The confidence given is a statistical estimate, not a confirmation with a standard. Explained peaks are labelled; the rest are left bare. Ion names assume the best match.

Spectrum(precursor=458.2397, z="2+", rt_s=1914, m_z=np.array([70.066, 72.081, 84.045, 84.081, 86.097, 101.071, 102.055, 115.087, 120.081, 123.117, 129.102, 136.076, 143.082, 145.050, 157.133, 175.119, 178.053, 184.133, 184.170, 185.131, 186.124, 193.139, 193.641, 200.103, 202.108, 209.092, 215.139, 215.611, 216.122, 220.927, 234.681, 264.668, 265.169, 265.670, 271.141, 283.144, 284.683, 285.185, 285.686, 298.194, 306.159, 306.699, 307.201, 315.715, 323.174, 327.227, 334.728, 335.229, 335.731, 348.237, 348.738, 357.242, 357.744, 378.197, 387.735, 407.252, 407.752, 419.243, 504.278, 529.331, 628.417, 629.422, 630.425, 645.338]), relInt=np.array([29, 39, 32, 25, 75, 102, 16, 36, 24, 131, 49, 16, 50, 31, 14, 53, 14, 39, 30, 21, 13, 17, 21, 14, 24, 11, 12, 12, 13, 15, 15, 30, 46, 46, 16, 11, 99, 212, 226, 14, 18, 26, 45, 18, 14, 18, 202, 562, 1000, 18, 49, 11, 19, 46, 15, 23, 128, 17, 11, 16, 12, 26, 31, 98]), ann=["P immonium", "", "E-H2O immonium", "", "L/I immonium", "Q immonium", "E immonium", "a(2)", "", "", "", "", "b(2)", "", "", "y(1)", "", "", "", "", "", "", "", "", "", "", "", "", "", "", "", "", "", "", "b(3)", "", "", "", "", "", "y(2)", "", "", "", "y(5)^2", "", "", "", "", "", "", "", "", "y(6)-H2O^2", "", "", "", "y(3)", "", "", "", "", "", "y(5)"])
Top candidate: AAQPELMR
Estimated confidence: 90%
Formula: C38H66N12O12S
Theoretical neutral mass: 914.4644 Da
Precursor error: +0.5 ppm
Cleavages seen: 5 of 7
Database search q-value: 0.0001
Residues the ladder does not order: P4-E5

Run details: The digestion used trypsin. Which instrument and fragmentation? Q Exactive HF-X and HCD.